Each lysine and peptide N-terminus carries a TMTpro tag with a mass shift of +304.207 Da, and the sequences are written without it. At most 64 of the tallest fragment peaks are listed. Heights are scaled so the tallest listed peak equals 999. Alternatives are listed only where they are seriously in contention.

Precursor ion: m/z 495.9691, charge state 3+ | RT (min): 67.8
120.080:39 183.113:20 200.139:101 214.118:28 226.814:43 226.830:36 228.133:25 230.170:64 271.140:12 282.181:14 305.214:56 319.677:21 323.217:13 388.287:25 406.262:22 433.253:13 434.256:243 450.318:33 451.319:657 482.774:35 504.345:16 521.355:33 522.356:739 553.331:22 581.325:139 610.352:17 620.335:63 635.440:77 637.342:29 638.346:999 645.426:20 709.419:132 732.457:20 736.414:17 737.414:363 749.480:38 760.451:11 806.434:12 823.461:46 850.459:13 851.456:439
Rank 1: EFGVNLAK - 99%
PTMs: only the fixed ones; Chemical formula: C56[13C]14H114N12[15N]4O18; Theoretical neutral mass: 1484.8848 Da; Error: +0.4 ppm; Explained intensity: 90%; Bonds covered: 7 of 7; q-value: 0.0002; Precursor neutral mass: 1484.885 Da; Order taken from the database: none
Labelled peaks:
| m/z | ion |
|---|---|
| 451.319 | y1 |
| 522.356 | y2 |
| 635.440 | y3 |
| 749.480 | y4 |
| 434.256 | b1 |
| 581.325 | b2 |
| 638.346 | b3 |
| 737.414 | b4 |
| 851.456 | b5 |
| 504.345 | y2-H2O |
| 732.457 | y4-NH3 |
| 620.335 | b3-H2O |
| 406.262 | a1 |
| 553.331 | a2 |
| 610.352 | a3 |
| 709.419 | a4 |
| 823.461 | a5 |
| 200.139 | internal NL-CO |
| 214.118 | internal VN |
| 228.133 | internal NL |
| 271.140 | internal GVN |
| 120.080 | F immonium |
| 305.214 | whole tag |

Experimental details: Digestion: trypsin. Measured on Orbitrap Fusion Lumos.